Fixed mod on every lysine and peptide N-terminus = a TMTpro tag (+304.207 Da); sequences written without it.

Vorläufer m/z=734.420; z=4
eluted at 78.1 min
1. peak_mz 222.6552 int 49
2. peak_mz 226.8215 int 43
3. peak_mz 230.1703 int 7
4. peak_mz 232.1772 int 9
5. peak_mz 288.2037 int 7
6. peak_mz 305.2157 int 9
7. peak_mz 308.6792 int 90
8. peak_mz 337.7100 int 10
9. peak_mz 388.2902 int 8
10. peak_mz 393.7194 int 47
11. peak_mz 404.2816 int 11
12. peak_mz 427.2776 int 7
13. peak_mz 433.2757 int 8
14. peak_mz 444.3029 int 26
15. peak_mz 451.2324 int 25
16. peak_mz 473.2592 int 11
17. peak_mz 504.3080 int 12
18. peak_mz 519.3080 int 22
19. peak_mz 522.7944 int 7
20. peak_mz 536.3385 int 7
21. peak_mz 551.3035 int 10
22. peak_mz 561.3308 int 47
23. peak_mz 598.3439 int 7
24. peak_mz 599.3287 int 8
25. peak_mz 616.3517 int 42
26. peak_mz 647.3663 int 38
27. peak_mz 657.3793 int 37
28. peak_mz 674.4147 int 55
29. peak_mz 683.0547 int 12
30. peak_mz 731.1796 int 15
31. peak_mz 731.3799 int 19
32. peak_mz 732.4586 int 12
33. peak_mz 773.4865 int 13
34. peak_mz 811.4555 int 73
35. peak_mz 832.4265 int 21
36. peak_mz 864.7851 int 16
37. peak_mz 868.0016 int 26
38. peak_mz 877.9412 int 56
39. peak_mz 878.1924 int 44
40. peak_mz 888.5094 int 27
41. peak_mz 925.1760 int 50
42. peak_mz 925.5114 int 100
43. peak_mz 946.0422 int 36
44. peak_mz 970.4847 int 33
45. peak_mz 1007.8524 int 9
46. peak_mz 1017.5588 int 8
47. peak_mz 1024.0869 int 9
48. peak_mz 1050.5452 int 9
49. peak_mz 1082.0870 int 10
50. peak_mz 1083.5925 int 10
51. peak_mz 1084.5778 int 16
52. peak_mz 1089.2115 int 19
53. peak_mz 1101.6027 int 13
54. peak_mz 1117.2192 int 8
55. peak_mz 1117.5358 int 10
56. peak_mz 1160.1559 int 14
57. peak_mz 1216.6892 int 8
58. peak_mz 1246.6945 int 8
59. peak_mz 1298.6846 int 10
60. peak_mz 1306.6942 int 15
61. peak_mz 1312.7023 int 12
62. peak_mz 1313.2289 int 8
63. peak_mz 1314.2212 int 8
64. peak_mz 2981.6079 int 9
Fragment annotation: 444.3029 (y3 +IRR); 222.6552 (y3²⁺); 616.3517 (y5 +GD); 308.6792 (y5²⁺); 731.3799 (y6 +D); 832.4265 (y7 +T); 473.2592 (y8²⁺ +I); 522.7944 (y9²⁺ +V); 1101.6027 (y10 +G); 551.3035 (y10²⁺); 657.3793 (y12²⁺ +LV); 1024.0869 (y16²⁺); 683.0547 (y16³⁺); 433.2757 (b2 +GA); 504.3080 (b3 +A); 561.3308 (b4 +G); 674.4147 (b5 +I); 773.4865 (b6 +V); 888.5094 (b7 +D); 1017.5588 (b8 +E); 811.4555 (b11²⁺ +KGD); 868.0016 (b12²⁺ +L); 946.0422 (b14²⁺ +VG); 1160.1559 (b18²⁺); 427.2776 (y3-NH3); 598.3439 (y5-H2O); 599.3287 (y5-NH3); 1083.5925 (y10-H2O); 1084.5778 (y10-NH3); 305.2157 (cleaved tag)
Proposed sequence: GAAGIVDEKGDLVGVITDGDIRR - 0.99
Modifications: only the fixed ones | Calculated mass: 2933.6431 Da | Share of listed intensity explained: 51% | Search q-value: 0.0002 | Protein match: Polysialic acid capsule expression protein (kpsF, Q6MPN9) | Location: 231-253 | Neutral mass: 2933.651 Da | Order not fixed by the main ion series: G1-A2, K9-D11, G19-D20, I21-R23

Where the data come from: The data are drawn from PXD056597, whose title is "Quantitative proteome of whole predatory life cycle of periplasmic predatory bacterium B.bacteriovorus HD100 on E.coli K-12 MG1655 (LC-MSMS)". The biological source of the sample is Bdellovibrio bacteriovorus HD100. The sample: strain: HD100 and K-12 MG1655; material: cell pellet; genotype: wild type; medium: Ca/HEPES buffer. The enzyme used for digestion was trypsin. Instrument: Orbitrap Fusion Lumos.